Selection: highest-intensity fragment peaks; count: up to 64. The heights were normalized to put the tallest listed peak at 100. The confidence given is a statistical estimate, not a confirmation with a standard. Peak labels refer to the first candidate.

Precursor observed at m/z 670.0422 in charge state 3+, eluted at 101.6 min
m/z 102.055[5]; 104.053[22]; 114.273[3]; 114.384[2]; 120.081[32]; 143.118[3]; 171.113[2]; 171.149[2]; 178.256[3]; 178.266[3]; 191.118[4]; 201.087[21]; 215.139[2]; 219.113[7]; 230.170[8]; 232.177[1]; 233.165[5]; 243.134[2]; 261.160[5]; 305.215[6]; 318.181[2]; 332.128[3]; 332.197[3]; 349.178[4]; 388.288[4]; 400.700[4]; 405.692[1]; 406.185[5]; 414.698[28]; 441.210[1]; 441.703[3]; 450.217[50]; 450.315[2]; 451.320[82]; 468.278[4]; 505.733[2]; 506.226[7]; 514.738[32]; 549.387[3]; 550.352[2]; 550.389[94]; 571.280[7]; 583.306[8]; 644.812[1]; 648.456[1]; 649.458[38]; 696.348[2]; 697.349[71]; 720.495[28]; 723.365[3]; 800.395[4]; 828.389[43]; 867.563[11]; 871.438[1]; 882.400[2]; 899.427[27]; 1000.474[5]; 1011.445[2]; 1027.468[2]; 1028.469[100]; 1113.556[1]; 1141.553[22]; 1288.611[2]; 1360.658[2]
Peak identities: 1028.469: b6; 550.389: y2; 451.320: y1; 697.349: b3; 828.389: b4; 649.458: y3; 120.081: Imm-F; 720.495: y4; 899.427: b5; 1141.553: b7; 104.053: Imm-M; 201.087: int AE; 867.563: y5; 583.306: b2; 219.113: int FA; 305.215: intact tag; 261.160: int LF; 102.055: Imm-E; 233.165: int LF-CO; 1000.474: a6; 800.395: a4; 468.278: b1; 191.118: int FA-CO; 332.197: int LFA; 143.118: int AV-CO; 332.128: int MAE; 243.134: int EL; 215.139: int EL-CO; 318.181: int FAV; 882.400: b5-NH3; 171.113: int AV; 1288.611: b8; 1011.445: b6-NH3; 1113.556: a7
Candidate peptides:
1. [+304.2071]-YDNMAELFAVVK[+304.2071] (confidence 0.99)
Mods: a TMTpro tag on the N-terminus and a TMTpro tag on K12
Chemical formula: C80[13C]14H148N16[15N]4O25S
Error: +2.6 ppm
Share of listed intensity explained: 78%
Cleavages seen: 11 of 11
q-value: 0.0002
Protein: Vacuolar protein sorting-associated protein 28 homolog (Vps28, Q9D1C8)
Residues: 36-47
Species: Mus musculus
Neutral mass: 2007.105 Da
Stretches of unproven order: none

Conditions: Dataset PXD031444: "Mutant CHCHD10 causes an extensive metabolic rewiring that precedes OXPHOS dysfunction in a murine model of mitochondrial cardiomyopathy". Organism of origin: Mus musculus. Experimental condition: material: heart. Enzyme used for proteolysis: trypsin. Mass spectrometer Orbitrap Fusion Lumos, fragmentation HCD.